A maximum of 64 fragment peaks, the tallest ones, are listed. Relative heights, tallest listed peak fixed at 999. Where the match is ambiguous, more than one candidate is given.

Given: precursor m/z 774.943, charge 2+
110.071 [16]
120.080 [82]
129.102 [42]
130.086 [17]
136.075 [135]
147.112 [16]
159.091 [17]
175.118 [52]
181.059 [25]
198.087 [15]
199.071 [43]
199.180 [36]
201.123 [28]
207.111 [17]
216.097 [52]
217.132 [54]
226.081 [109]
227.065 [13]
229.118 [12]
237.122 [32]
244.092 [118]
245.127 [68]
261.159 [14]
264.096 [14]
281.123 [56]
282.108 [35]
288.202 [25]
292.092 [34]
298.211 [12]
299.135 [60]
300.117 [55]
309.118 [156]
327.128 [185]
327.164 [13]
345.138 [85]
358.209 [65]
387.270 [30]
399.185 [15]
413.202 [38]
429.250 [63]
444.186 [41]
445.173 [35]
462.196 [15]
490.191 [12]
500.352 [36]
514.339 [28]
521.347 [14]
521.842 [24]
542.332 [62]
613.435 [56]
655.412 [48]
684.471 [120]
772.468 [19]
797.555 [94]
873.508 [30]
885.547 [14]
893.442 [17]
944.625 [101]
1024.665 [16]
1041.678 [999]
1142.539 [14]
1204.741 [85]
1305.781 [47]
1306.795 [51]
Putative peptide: ENTYPFLALIVLR [secure]
Chemical formula: C74H117N17O19
Calculated monoisotopic mass: 1547.8712 Da
Backbone bonds with an ion: 11 of 12
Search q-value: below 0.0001
Measured neutral mass: 1547.871 Da
Peak labels:
* 175.12 = y1
* 288.20 = y2
* 387.27 = y3
* 500.35 = y4
* 613.44 = y5
* 684.47 = y6
* 797.56 = y7
* 944.63 = y8
* 1041.68 = y9
* 521.35 = y9^2
* 1204.74 = y10
* 1305.78 = y11
* 244.09 = b2
* 345.14 = b3
* 226.08 = b2-H2O
* 227.07 = b2-NH3
* 327.13 = b3-H2O
* 490.19 = b4-H2O
* 216.10 = a2
* 217.13 = int. PF-CO
* 245.13 = int. PF
* 261.16 = int. FL
* 298.21 = int. LAL
* 358.21 = int. PFL
* 429.25 = int. PFLA
* 542.33 = int. PFLAL
* 655.41 = int. PFLALI
* 120.08 = F immonium
* 136.08 = Y immonium
* 1306.80 = y11 13C

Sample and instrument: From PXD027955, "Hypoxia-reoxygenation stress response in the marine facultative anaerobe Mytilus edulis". Sample from Mytilus edulis. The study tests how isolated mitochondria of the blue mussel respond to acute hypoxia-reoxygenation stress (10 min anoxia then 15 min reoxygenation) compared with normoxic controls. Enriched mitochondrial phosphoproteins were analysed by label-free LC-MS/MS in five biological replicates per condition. The sample: material: digestive gland mitochondria; extract: phosphoprotein enrichment; treatment: hypoxia-reoxygenation (10 min anoxia, 15 min reoxygenation). The peptides result from digestion with trypsin. Acquisition was done on Q Exactive.